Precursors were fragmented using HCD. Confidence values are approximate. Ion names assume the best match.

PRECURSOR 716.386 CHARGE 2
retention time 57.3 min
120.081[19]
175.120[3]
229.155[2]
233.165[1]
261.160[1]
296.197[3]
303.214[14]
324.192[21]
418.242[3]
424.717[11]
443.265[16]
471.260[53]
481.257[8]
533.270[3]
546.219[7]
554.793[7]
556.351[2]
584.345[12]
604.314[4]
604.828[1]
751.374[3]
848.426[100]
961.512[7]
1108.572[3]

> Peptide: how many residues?
Its length is 12 residues.

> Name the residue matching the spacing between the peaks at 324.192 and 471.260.
The separation is 147.068, consistent with phenylalanine (F) at residue mass 147.068.

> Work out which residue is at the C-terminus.
Residue: arginine (R).

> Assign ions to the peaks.
120.081 Imm-F
175.120 y1
233.165 internal-FL-CO
261.160 internal-FL
296.197 a3
303.214 y2
324.192 b3
418.242 y3
424.717 y7++
443.265 a4
471.260 b4
481.257 y8++
533.270 y4
546.219 internal-PFADD
554.793 y9++
556.351 a5
584.345 b5
751.374 y6
848.426 y7
961.512 y8
1108.572 y9

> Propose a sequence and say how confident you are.
[-17.0265]-QLVFLPFADDKR
Posterior probability: 0.99
Competing matches: -

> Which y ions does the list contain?
y1, y2, y3, y4, y6, y7, y8 and y9.

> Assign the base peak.
At m/z 848.426 the ion is y7, which denotes the last 7 residues (PFADDKR), charge 1+.

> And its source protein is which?
X-ray repair cross-complementing protein 6 (XRCC6, P12956), residues 433 to 444.